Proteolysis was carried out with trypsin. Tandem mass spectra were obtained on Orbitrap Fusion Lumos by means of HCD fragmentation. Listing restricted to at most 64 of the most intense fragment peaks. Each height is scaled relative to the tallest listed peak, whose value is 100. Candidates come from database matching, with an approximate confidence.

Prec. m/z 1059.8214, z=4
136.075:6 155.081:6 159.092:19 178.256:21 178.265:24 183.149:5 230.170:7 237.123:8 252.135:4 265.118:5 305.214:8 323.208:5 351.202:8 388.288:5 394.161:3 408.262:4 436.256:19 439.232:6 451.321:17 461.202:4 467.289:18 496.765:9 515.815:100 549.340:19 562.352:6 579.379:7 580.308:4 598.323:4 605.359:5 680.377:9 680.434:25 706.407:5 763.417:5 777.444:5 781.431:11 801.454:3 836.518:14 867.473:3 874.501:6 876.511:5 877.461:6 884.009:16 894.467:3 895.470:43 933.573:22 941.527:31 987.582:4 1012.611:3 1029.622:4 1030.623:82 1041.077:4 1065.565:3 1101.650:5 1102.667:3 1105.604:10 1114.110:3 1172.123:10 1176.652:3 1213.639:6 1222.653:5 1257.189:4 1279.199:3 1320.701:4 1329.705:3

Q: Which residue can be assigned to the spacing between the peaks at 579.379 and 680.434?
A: The residue mass of threonine (T) is 101.048, which matches the gap of 101.055.

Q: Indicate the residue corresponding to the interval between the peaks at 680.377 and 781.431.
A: With a residue mass of 101.048, threonine (T) matches the gap of 101.054.

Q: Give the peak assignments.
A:
- 451.32: y1 +K[TMTpro]
- 579.38: y2 +Q
- 680.43: y3 +T
- 836.52: y5 +GV
- 933.57: y6 +P
- 467.29: y6 2+
- 1030.62: y7 +P
- 515.82: y7 2+
- 436.26: b1 +[TMTpro]-M
- 549.34: b2 +I
- 680.38: b3 +M
- 781.43: b4 +T
- 895.47: b5 +N
- 1105.60: b7 +PI
- 1176.65: b8 +A
- 884.01: b11 2+ +TGK[TMTpro]
- 941.53: b12 2+ +D
- 1114.11: b15 2+ +PTF
- 562.35: y2-NH3
- 1012.61: y7-H2O
- 763.42: b4-H2O
- 877.46: b5-H2O
- 1213.64: b17-NH3 2+
- 1320.70: b19-NH3 2+
- 408.26: a1
- 867.47: a5
- 155.08: int. PG
- 237.12: int. TY-CO
- 252.14: int. PPG
- 265.12: int. TY
- 351.20: int. PPGV
- 394.16: int. TYE
- 461.20: int. DPTF
- 580.31: int. PPGVTQ
- 605.36: int. GK[TMTpro]D
- 706.41: int. TGK[TMTpro]D
- 136.08: Y immonium
- 159.09: W immonium
- 305.21: tag ion

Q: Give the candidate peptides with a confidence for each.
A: [TMTpro]-MIMTNPIATGK[TMTpro]DPTFDTITYEWAPPGVTQK[TMTpro]
How sure: very high, 99%

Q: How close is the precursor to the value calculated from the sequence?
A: The calculated value is m/z 1059.8190, and the resulting error is +2.3 ppm.

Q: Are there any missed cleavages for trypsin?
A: Missed cleavage count: 1; located after K11.